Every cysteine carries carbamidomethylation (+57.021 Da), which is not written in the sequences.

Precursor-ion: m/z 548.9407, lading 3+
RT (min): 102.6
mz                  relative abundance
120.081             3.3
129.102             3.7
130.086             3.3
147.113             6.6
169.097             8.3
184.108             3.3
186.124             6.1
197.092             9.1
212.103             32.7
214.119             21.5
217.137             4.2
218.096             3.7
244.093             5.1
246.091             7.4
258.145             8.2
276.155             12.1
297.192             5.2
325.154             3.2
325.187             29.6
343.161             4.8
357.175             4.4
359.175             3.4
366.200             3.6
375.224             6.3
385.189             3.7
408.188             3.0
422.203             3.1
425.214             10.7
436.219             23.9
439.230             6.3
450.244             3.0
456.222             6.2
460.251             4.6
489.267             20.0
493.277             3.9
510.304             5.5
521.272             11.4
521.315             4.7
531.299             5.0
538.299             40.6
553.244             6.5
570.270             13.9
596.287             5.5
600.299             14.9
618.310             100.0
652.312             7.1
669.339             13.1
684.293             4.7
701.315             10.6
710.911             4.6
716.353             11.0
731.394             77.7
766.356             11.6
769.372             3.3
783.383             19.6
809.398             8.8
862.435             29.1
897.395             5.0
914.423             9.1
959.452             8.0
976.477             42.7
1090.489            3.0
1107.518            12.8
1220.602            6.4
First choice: VNPNIMNMIENVEK
Reliability: confident, 99%
Modifications: none
Formula: C69H117N19O23S2
Mass error: -0.5 ppm
Share of listed intensity explained: 85%
Species: Saccharomyces cerevisiae
Observed mass: 1643.800 Da
Matched peaks:
147.113 → y1
276.155 → y2
375.224 → y3
489.267 → y4
618.310 → y5
731.394 → y6
366.200 → y6^2
862.435 → y7
976.477 → y8
1107.518 → y9
1220.602 → y10
716.353 → y12^2
214.119 → b2
425.214 → b4
538.299 → b5
669.339 → b6
783.383 → b7
914.423 → b8
129.102 → y1-H2O
130.086 → y1-NH3
258.145 → y2-H2O
600.299 → y5-H2O
959.452 → y8-NH3
1090.489 → y9-NH3
197.092 → b2-NH3
408.188 → b4-NH3
521.272 → b5-NH3
652.312 → b6-NH3
766.356 → b7-NH3
897.395 → b8-NH3
186.124 → a2
510.304 → a5
184.108 → int(NP-CO)
212.103 → int(NP)
218.096 → int(MN-CO)
244.093 → int(EN)
246.091 → int(MN)
325.187 → int(PNI)
343.161 → int(ENV)
357.175 → int(IEN)
359.175 → int(NIM)
439.230 → int(NPNI)
570.270 → int(PNIMN)
701.315 → int(PNIMNM)

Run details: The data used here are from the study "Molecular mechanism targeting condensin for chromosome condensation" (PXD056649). Sample from Saccharomyces cerevisiae. Conditions of this sample: material: recombinant full-length Sgo1 with condensin holo-complex; treatment: BS3 crosslinking; extract: gel band, GluC then trypsin digest. The peptides result from digestion with trypsin. The mass spectrometer was Orbitrap Fusion Lumos.